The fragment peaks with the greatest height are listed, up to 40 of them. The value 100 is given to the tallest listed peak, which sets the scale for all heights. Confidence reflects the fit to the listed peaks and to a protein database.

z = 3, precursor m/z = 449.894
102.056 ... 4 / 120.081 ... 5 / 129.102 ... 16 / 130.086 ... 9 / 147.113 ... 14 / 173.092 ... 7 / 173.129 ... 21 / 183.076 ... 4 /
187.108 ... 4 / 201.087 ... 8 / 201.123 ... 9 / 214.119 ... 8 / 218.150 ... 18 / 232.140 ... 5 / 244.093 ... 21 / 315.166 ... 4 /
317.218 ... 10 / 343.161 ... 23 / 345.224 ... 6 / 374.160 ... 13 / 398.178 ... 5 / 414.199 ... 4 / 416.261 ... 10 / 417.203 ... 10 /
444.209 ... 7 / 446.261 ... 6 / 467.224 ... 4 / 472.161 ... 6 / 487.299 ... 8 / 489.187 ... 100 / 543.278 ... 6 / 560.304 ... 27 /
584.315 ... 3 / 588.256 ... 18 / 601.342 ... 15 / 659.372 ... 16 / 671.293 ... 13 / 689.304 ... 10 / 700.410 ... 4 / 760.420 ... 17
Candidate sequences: {"RGC[Carbamidomethyl]DVTVNEVAK": "99%"}
PTMs: carbamidomethylation on C3 | Chemical formula: C54H94N18O20S | Theoretical neutral mass: 1346.6612 Da | Explained intensity: 76% | Cleavages seen: 9 of 11 | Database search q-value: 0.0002 | Measured neutral mass: 1346.660 Da | Order not fixed by the main ion series: R1-C3
Labelled peaks: 147.113 y1 | 218.150 y2 | 317.218 y3 | 446.261 y4 | 560.304 y5 | 659.372 y6 | 760.420 y7 | 374.160 b3 | 489.187 b4 | 588.256 b5 | 689.304 b6 | 129.102 y1-H2O | 130.086 y1-NH3 | 201.123 y2-NH3 | 543.278 y5-NH3 | 472.161 b4-NH3 | 671.293 b6-H2O | 214.119 internal VN | 244.093 internal NE | 315.166 internal TVN | 343.161 internal VNE | 414.199 internal NEVA | 444.209 internal TVNE | 102.056 E immonium

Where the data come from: For digestion, trypsin was used. The mass spectrometer used for acquisition was Q Exactive.